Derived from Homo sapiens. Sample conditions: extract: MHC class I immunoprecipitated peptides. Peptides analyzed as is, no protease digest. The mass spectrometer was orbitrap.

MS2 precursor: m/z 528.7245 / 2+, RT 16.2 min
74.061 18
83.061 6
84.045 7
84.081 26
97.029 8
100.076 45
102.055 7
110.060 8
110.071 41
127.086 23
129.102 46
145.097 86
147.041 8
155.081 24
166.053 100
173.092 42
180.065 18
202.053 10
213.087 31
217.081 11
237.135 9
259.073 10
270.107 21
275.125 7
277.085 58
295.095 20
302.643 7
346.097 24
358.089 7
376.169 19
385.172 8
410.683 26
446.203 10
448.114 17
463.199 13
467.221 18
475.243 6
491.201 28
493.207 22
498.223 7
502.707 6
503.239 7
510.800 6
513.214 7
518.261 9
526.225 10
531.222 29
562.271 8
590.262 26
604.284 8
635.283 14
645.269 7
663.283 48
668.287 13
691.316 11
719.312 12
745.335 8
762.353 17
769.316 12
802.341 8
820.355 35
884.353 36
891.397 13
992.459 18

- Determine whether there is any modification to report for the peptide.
  Yes; oxidation on M9.

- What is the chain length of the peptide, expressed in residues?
  9 residues.

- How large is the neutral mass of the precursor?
  Applying (m/z − 1.00728) × 2 yields 1055.434 Da.

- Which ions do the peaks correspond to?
  166.05 is y1 | 295.10 is y2 | 531.22 is y4 | 668.29 is y5 | 385.17 is y6++ | 884.35 is y7 | 493.21 is y8++ | 173.09 is b2 | 526.23 is b5 | 663.28 is b6 | 762.35 is b7 | 891.40 is b8 | 446.20 is b8++ | 277.09 is y2-H2O | 513.21 is y4-H2O | 604.28 is y5-CH4SO | 820.36 is y7-CH4SO | 155.08 is b2-H2O | 270.11 is b3-H2O | 645.27 is b6-H2O | 145.10 is a2 | 217.08 is internal TD | 237.14 is internal HV | 275.13 is internal HH | 475.24 is internal THHV | 491.20 is internal DTHH | 503.24 is internal HHVE | 74.06 is Imm-T | 84.05 is Imm-E-H2O | 102.06 is Imm-E | 110.07 is Imm-H

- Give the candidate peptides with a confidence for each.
  ATDTHHVEM(+15.99) [0.99]